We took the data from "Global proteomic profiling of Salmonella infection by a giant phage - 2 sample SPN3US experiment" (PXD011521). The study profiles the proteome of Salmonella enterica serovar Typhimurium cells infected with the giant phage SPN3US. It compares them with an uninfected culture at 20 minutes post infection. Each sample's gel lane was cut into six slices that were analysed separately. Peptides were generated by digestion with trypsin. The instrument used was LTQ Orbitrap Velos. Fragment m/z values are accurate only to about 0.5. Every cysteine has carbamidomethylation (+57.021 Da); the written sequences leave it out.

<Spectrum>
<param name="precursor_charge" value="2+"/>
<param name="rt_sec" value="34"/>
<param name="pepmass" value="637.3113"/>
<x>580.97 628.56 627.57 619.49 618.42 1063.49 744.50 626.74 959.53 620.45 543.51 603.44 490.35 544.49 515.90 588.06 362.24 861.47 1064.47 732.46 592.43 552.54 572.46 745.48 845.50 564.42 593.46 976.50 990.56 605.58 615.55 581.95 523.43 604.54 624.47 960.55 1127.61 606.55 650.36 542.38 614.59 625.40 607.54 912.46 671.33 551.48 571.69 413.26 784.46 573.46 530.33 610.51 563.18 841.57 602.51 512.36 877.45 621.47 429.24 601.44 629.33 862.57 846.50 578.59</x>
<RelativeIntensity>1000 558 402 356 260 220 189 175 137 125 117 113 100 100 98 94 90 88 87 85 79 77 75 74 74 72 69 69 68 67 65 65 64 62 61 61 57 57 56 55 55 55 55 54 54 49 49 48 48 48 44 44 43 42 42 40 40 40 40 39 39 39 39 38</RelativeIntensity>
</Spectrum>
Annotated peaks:
  362.24 y3
  413.26 b4
  490.35 y4
  542.38 b5
  580.97 y10(2+)
  603.44 y5
  628.56 prec-H2O(2+)
  671.33 b6
  732.46 y6
  784.46 b7
  861.47 y7
  862.57 y7 13C
  912.46 b8
  959.53 y8-NH3
  960.55 y8-NH3 13C
  976.50 y8
  1063.49 y9
  1064.47 y9 13C
  1127.61 b10
ID: LPSDEEIQSQK [99%]
Modifications: none; Error: -9.2 ppm; Intensity explained: 44%; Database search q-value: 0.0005; Neutral mass: 1272.608 Da; Residues whose order the peaks leave open: S9-Q10